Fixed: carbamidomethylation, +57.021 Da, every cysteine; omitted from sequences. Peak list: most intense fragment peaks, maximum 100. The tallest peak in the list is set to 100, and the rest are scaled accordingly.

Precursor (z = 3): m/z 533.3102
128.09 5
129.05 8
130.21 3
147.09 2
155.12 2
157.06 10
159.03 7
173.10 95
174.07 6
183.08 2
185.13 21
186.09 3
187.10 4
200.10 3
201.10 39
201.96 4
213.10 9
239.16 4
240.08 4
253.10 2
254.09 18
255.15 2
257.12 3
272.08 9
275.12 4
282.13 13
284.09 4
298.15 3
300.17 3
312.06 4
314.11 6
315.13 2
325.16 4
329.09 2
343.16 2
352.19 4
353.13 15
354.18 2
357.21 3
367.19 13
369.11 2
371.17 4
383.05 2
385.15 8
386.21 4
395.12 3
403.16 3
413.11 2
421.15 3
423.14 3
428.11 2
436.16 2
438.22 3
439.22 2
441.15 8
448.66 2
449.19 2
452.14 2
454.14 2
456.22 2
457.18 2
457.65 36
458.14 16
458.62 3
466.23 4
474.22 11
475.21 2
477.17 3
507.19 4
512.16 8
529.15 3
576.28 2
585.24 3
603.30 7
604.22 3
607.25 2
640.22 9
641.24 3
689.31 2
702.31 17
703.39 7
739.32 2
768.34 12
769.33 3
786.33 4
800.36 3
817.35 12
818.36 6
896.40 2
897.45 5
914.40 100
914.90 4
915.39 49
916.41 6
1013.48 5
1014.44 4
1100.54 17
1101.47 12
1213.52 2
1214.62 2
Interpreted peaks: 173.10 = a2; 201.10 = b2; 257.12 = y2-H2O; 275.12 = y2; 314.11 = b3; 367.19 = b4-H2O; 403.16 = y3; 457.18 = y4-NH3; 457.65 = y8 2+; 474.22 = y4; 475.21 = y4 isotope; 507.19 = y9 2+; 603.30 = y5; 604.22 = y5 isotope; 607.25 = y11 2+; 702.31 = y6; 703.39 = y6 isotope; 817.35 = y7; 818.36 = y7 isotope; 896.40 = b9; 914.40 = y8; 1013.48 = y9; 1014.44 = y9 isotope; 1100.54 = y10; 1101.47 = y10 isotope; 1213.52 = y11; 1214.62 = y11 isotope
Candidates:
1. TVLALSVPDVEAQKK (99%)
Formula: C71H124N18O23
Precursor error: +0.1 ppm
Intensity explained: 52%
Bonds covered: 12 of 14
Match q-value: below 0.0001
Precursor neutral mass: 1596.909 Da

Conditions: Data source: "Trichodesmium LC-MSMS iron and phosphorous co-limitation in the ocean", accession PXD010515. The material is from Trichodesmium erythraeum IMS101. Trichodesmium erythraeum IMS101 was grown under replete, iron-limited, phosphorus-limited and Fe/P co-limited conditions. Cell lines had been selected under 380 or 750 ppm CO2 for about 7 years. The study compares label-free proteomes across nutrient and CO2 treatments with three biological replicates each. Sample conditions: strain: IMS101. Cleavage enzyme: trypsin. Instrument | Orbitrap Fusion. Fragment masses are of low resolution, good to about 0.5 m/z.